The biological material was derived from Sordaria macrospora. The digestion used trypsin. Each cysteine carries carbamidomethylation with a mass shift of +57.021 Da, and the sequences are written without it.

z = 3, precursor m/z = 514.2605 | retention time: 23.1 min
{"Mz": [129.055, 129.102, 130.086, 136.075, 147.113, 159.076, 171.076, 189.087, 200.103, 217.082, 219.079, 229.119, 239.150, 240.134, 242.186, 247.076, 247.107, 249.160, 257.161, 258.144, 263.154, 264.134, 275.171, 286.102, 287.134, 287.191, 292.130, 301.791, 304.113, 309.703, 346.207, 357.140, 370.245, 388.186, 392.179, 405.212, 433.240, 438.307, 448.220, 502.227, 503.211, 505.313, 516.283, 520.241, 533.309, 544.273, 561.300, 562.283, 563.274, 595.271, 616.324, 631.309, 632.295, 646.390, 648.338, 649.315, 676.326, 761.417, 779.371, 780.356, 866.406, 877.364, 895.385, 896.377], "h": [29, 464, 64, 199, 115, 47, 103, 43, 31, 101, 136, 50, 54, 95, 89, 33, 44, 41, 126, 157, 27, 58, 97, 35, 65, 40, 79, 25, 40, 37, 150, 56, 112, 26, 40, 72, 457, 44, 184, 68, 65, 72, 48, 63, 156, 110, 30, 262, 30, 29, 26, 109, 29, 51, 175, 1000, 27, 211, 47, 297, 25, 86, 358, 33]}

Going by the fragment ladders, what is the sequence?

Precursor neutral mass is 1539.760 Da (m/z 514.2605, charge state 3+).

y fragments, read from the C-terminus, starting with one water and one proton (19.018):
y1 147.113: +128.095 = K
y2 275.171: +128.058 = Q
y3 346.207: +71.036 = A
y4 433.240: +87.033 = S
y5 562.283: +129.043 = E
y6 649.315: +87.032 = S
y7 780.356: +131.041 = M
y8 895.385: +115.029 = D
Remaining mass between the last y ion and MH+: 645.38 = unidentified residues

b series, N-terminal end first, starting from the mass of a proton (1.007):
b2 242.186: +241.179 = a gap, perhaps K + L/I
b3 370.245: +128.059 = Q
b4 533.309: +163.064 = Y
b5 646.390: +113.081 = L/I
b6 761.417: +115.027 = D

Partial sequence: <gap 241.179>QYLDMSESAQK. L = Leu or Ile.

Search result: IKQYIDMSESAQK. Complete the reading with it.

IK accounts for the 241.179 gap (calc. 241.179).
Calculated mass 1539.760 Da; observed 1539.760 Da.

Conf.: near certain, 99%
Peak identities:
y1: 147.113
y2: 275.171
y3: 346.207
y4: 433.240
y5: 562.283
y6: 649.315
y7: 780.356
y8: 895.385
b2: 242.186
b3: 370.245
b4: 533.309
b5: 646.390
b6: 761.417
y1-18: 129.102
y1-17: 130.086
y2-18: 257.161
y2-17: 258.144
y5-18: 544.273
y6-18: 631.309
y6-17: 632.295
y8-18: 877.364
b4-17: 516.283
a4: 505.313
internal SA: 159.076
internal SE-28: 189.087
internal AQ: 200.103
internal SE: 217.082
internal MS: 219.079
internal ID: 229.119
internal DM: 247.076
internal QY-28: 264.134
internal SES-18: 286.102
internal SAQ: 287.134
internal QY: 292.130
internal SES: 304.113
internal YID: 392.179
internal QYI: 405.212
internal QYID: 520.241
imm Y: 136.075